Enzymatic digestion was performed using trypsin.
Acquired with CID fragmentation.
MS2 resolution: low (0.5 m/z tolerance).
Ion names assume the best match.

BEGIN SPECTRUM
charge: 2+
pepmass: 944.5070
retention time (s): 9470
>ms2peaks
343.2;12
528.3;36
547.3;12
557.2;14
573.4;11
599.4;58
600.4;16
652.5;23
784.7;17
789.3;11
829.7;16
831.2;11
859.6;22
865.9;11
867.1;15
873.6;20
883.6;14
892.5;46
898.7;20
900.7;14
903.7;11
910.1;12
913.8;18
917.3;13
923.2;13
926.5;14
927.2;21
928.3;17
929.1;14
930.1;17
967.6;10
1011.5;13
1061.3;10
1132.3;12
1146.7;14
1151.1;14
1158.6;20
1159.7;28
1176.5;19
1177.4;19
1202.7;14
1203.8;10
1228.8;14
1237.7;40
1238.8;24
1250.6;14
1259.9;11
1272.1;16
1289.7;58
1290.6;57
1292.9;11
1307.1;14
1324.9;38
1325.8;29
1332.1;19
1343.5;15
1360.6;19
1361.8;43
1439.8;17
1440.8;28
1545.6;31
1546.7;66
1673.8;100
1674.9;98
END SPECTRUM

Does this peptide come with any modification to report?
None.

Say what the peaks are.
343.2 → y3 +KPV
528.3 → y5 +GQ
599.4 → y6 +A
859.6 → y8 +FI
1202.7 → y11 +ELT
557.2 → b6
1176.5 → b11
1289.7 → b12 +I
1360.6 → b13 +A
1545.6 → b15 +GQ
1673.8 → b16 +K
1011.5 → b10-H2O
1158.6 → b11-H2O
600.4 → y6 13C
1203.8 → y11 13C
1290.6 → b12 13C
1674.9 → b16 13C

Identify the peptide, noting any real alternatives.
AIDSAVEELTFIAGQKPV, probability 0.99

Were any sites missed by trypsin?
None.

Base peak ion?
The ion observed at m/z 1673.8 is b16. It represents the first 16 residues (AIDSAVEELTFIAGQK), charge 1+.

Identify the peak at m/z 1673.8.
m/z 1673.8: b16, the first 16 residues (AIDSAVEELTFIAGQK), charge 1+.

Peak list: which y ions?
y3, y5, y6, y8 and y11.